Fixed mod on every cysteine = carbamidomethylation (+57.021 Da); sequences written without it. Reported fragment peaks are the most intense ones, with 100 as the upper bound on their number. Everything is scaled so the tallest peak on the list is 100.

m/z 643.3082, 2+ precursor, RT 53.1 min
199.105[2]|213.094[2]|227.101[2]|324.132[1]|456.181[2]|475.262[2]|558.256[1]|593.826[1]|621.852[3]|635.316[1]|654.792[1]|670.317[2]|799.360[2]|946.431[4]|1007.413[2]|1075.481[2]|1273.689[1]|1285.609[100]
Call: IPEFETLDQHG
ID confidence: good
Also possible: nothing close
Chemical formula: C57H84N14O20
Monoisotopic mass: 1284.5986 Da
Precursor mass error: +2.5 ppm
Explained intensity: 86%
Backbone bonds with an ion: 6 of 10
Neutral mass: 1284.602 Da
Termini: one end was not made by the enzyme
Stretches of unproven order: I1-P2, T6-L7, D8-Q9, H10-G11
Interpreted peaks: 213.094 -> y2 | 324.132 -> y3-NH3 | 456.181 -> y4 | 670.317 -> y6 | 799.360 -> y7 | 946.431 -> y8 | 1075.481 -> y9 | 1285.609 -> parent

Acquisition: organism=Cuniculiplasma divulgatum. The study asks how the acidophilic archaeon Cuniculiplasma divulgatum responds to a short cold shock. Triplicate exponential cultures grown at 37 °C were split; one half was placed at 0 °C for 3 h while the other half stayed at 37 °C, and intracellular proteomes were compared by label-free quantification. For digestion, trypsin was used.